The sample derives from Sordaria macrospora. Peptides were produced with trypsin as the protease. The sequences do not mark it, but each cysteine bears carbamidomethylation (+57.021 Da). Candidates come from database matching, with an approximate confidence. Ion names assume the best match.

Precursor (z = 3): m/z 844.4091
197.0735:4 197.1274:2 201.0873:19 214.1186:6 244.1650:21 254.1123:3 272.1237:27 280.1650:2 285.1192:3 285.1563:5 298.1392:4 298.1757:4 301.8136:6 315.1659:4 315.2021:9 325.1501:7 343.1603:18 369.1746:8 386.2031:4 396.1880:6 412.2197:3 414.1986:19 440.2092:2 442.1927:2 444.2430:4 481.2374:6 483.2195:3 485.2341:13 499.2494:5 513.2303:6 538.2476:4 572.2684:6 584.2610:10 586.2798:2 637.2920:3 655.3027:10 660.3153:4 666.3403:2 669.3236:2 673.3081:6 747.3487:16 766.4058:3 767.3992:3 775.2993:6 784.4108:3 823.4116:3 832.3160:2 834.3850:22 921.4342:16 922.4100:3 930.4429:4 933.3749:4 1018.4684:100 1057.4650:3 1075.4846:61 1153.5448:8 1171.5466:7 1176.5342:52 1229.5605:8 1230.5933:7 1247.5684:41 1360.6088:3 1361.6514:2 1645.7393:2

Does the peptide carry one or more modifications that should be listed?
No reportable modification.

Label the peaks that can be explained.
mz,ion
244.17,y2
315.20,y3
444.24,y4
660.32,y6
747.35,y7
834.39,y8
1018.47,y10
1075.48,y11
538.25,y11(2+)
1176.53,y12
1247.57,y13
1230.59,y26(2+)
201.09,b2
272.12,b3
343.16,b4
414.20,b5
485.23,b6
572.27,b7
673.31,b8
1171.55,b13
298.18,y3-17
1057.47,y11-18
1229.56,y13-18
1645.74,y17-17
254.11,b3-18
325.15,b4-18
396.19,b5-18
655.30,b8-18
1153.54,b13-18
315.17,a4
386.20,a5
197.13,PV internal
214.12,AAA internal
285.16,AAAA internal
298.14,EAP internal
412.22,PVTN internal
499.25,PVTNS internal

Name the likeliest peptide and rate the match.
AEAAAASTPVTNSLATGPSSSSEEAPK
Certainty: 0.99

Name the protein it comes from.
Altered inheritance of mitochondria protein 21 (SMACR_03393, A0A8S8ZTY2), residues 1059 to 1085.

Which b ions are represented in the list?
b2, b3, b4, b5, b6, b7, b8 and b13.